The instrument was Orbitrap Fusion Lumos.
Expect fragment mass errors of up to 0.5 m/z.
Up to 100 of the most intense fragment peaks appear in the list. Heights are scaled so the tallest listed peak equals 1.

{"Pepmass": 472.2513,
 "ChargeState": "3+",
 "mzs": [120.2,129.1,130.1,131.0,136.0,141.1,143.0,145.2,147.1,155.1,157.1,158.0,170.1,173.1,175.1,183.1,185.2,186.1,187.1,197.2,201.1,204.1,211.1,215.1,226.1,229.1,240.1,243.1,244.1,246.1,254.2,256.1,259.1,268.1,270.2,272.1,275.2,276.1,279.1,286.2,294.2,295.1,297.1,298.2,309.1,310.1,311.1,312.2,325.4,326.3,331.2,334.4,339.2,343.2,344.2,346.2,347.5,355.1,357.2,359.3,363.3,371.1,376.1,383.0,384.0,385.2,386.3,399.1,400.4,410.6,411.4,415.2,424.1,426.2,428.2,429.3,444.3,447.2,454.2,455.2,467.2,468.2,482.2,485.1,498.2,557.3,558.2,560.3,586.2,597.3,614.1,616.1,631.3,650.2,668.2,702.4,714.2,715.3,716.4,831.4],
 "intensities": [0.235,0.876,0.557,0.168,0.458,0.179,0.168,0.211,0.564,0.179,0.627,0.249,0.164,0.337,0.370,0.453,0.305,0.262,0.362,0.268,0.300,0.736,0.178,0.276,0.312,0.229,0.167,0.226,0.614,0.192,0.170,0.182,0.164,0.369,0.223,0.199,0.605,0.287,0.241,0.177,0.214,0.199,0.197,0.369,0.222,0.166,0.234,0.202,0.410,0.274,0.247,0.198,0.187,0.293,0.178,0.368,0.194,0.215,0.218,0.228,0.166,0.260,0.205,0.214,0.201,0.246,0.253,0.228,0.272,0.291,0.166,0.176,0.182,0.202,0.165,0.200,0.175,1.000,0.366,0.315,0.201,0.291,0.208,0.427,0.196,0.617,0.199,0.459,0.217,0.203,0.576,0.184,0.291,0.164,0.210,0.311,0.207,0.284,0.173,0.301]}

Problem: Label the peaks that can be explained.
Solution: 147.1 y1 +K; 204.1 y2 +G; 275.2 y3 +A; 346.2 y4 +A; 447.2 y5 +T; 560.3 y6 +L; 631.3 y7 +A; 702.4 y8 +A; 243.1 b2 +(-17.03)-QM; 371.1 b3 +K; 485.1 b4 +N; 614.1 b5 +E; 357.2 b6^2 +V; 428.2 b8^2 +AA; 226.1 b2-NH3; 467.2 b4-H2O; 468.2 b4-NH3; 215.1 a2

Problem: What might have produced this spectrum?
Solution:
1. (-17.03)-QMKNEVAALTAAGK (confident)

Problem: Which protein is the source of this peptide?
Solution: ATP synthase F(1) complex subunit gamma, mitochondrial (Atp5f1c, Q91VR2), residues 113 to 126.

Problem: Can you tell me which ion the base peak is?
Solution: That peak, m/z 447.2, is y5: the last 5 residues (TAAGK), charge 1+.